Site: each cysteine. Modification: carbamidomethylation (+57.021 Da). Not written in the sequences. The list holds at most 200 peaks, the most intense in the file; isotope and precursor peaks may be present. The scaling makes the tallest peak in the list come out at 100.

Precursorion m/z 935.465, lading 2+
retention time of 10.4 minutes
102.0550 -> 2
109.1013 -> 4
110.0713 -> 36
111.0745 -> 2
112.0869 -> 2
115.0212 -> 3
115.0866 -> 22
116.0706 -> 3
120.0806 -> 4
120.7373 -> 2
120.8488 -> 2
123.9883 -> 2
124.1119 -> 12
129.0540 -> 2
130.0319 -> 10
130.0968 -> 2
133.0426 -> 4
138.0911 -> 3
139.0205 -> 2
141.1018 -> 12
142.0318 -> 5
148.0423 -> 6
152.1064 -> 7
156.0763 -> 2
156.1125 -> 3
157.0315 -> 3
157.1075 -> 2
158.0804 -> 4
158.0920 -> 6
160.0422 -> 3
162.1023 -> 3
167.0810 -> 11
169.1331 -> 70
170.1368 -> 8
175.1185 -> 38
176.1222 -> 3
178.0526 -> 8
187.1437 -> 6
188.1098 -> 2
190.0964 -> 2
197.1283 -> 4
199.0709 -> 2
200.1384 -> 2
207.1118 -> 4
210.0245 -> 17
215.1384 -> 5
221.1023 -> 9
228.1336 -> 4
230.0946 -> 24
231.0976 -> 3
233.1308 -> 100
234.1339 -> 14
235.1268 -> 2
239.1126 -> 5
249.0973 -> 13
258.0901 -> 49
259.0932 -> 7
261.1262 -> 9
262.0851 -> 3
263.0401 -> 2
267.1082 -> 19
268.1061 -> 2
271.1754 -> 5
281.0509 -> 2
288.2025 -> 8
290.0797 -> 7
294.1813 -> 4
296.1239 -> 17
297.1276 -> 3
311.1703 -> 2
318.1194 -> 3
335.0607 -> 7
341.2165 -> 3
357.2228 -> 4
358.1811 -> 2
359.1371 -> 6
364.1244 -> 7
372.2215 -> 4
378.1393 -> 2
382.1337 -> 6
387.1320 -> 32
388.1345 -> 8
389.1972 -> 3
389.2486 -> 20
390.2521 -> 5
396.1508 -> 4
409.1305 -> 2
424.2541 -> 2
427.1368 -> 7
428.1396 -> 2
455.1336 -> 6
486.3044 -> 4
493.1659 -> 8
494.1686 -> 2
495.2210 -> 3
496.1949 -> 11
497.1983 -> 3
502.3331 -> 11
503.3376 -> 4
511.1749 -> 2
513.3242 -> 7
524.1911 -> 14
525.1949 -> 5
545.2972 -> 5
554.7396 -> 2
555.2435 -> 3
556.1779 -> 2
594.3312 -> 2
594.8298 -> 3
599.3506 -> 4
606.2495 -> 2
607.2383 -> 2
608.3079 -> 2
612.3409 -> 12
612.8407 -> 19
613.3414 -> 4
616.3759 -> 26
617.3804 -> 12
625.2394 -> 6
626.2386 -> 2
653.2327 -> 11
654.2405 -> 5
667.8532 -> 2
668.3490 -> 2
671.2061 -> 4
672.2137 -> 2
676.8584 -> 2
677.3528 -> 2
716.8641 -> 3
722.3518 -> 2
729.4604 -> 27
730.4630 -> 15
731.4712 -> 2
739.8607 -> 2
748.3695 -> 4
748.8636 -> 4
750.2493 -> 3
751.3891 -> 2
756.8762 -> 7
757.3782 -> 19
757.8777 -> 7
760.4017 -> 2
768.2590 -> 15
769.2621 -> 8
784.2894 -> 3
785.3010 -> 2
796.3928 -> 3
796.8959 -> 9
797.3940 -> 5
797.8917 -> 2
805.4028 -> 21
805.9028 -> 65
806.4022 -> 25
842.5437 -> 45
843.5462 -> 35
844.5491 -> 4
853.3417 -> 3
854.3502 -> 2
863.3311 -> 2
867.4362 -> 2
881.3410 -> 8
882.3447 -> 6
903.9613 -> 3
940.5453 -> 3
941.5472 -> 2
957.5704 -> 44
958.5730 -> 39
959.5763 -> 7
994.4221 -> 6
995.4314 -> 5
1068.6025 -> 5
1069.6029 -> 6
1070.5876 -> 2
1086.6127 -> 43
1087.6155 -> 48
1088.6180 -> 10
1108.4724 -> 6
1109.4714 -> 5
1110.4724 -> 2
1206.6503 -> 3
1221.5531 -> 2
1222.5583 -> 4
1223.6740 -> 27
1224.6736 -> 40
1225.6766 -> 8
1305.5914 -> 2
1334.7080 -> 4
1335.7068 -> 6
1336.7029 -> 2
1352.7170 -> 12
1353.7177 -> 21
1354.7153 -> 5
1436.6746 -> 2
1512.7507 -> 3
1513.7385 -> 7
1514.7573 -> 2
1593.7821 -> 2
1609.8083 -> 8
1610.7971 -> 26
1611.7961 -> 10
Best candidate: M(+15.99)IPCEHEDLLNITLR 99%
Mods: oxidation on M1 | Formula: C79H132N22O26S2 | Intensity explained: 62% | Bonds covered: 13 of 14 | Measured neutral mass: 1868.915 Da | Order not fixed by the main ion series: M1-I2
Peak identities:
| m/z | ion |
|---|---|
| 175.1185 | y1 |
| 288.2025 | y2 |
| 389.2486 | y3 |
| 502.3331 | y4 |
| 616.3759 | y5 |
| 729.4604 | y6 |
| 842.5437 | y7 |
| 957.5704 | y8 |
| 1086.6127 | y9 |
| 1223.6740 | y10 |
| 612.3409 | y10^2 |
| 1352.7170 | y11 |
| 676.8584 | y11^2 |
| 1512.7507 | y12 |
| 756.8762 | y12^2 |
| 1609.8083 | y13 |
| 805.4028 | y13^2 |
| 261.1262 | b2 |
| 358.1811 | b3 |
| 157.1075 | y1-H2O |
| 158.0920 | y1-NH3 |
| 271.1754 | y2-NH3 |
| 372.2215 | y3-NH3 |
| 599.3506 | y5-NH3 |
| 940.5453 | y8-NH3 |
| 1068.6025 | y9-H2O |
| 1206.6503 | y10-NH3 |
| 1334.7080 | y11-H2O |
| 667.8532 | y11-H2O^2 |
| 668.3490 | y11-NH3^2 |
| 748.3695 | y12-NH3^2 |
| 796.3928 | y13-H2O^2 |
| 796.8959 | y13-NH3^2 |
| 197.1283 | b2-CH4SO |
| 294.1813 | b3-CH4SO |
| 233.1308 | a2 |
| 187.1437 | int. IT-CO |
| 200.1384 | int. LN-CO |
| 215.1384 | int. IT |
| 228.1336 | int. LN |
| 230.0946 | int. PC-CO |
| 239.1126 | int. EH-CO |
| 249.0973 | int. EH-H2O |
| 258.0901 | int. PC |
| 262.0851 | int. CE-CO |
| 267.1082 | int. EH |
| 290.0797 | int. CE |
| 341.2165 | int. LLN |
| 364.1244 | int. HED-H2O |
| 378.1393 | int. EHE-H2O |
| 382.1337 | int. HED |
| 387.1320 | int. PCE |
| 396.1508 | int. EHE |
| 409.1305 | int. CEH-H2O |
| 427.1368 | int. CEH |
| 495.2210 | int. HEDL |
| 511.1749 | int. EHED |
| 524.1911 | int. PCEH |
| 556.1779 | int. CEHE |
| 653.2327 | int. PCEHE |
| 768.2590 | int. PCEHED |
| 102.0550 | immonium E |
| 110.0713 | immonium H |
| 112.0869 | immonium R-NH3 |
| 133.0426 | immonium C(cam) |
| 111.0745 | immonium H isotope |
| 176.1222 | y1 isotope |
| 231.0976 | int. PC-CO isotope |
| 234.1339 | a2 isotope |
| 259.0932 | int. PC isotope |
| 388.1345 | int. PCE isotope |
| 390.2521 | y3 isotope |
| 428.1396 | int. CEH isotope |
| 503.3376 | y4 isotope |
| 525.1949 | int. PCEH isotope |
| 617.3804 | y5 isotope |
| 654.2405 | int. PCEHE isotope |
| 730.4630 | y6 isotope |
| 731.4712 | y6 2nd isotope |
| 769.2621 | int. PCEHED isotope |
| 797.3940 | y13-NH3^2 isotope |
| 797.8917 | y13-NH3^2 2nd isotope |
| 843.5462 | y7 isotope |
| 844.5491 | y7 2nd isotope |
| 941.5472 | y8-NH3 isotope |
| 958.5730 | y8 isotope |
| 959.5763 | y8 2nd isotope |
| 1069.6029 | y9-H2O isotope |
| 1087.6155 | y9 isotope |
| 1088.6180 | y9 2nd isotope |
| 1224.6736 | y10 isotope |
| 1225.6766 | y10 2nd isotope |
| 1335.7068 | y11-H2O isotope |
| 1336.7029 | y11-H2O 2nd isotope |

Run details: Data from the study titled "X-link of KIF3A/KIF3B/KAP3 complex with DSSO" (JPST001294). The sample under study is from Mus musculus. Sample details: material: purified KIF3A/KIF3B/KAP3 protein complex; treatment: cross-linked with DSSO. The protein sample was treated with trypsin for digestion. The instrument in this experiment was Q Exactive; ions were fragmented by HCD.